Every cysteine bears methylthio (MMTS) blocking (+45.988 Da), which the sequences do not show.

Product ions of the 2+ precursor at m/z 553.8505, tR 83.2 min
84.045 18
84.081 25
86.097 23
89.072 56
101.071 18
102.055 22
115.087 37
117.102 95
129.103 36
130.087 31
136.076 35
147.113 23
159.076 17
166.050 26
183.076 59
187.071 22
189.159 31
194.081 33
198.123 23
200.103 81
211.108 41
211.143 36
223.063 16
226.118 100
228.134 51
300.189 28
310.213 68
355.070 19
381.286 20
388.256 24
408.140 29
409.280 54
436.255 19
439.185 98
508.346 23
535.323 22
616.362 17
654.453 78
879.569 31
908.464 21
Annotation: 654.453 is y6; 228.134 is b2; 211.108 is b2-NH3; 129.103 is y1-H2O; 130.087 is y1-NH3; 879.569 is y8; 84.081 is immonium K-NH3; 86.097 is immonium L/I; 147.113 is y1; 84.045 is immonium Q-NH3; 101.071 is immonium Q
Peptide call: VQPQPLVVVK - more likely than not, 70% or none of these - less likely, 30%
Observed mass: 1105.686 Da

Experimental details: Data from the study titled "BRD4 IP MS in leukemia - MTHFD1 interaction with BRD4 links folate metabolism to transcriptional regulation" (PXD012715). The sample derives from Homo sapiens. Sample details: strain: MV4-11; material: nuclear extract of leukemia cells; treatment: anti-BRD4 pull-down; extract: BRD4 immunopurification, on-bead digest. Peptides were produced with trypsin as the protease. Instrument used: Q Exactive. Fragmentation used: HCD.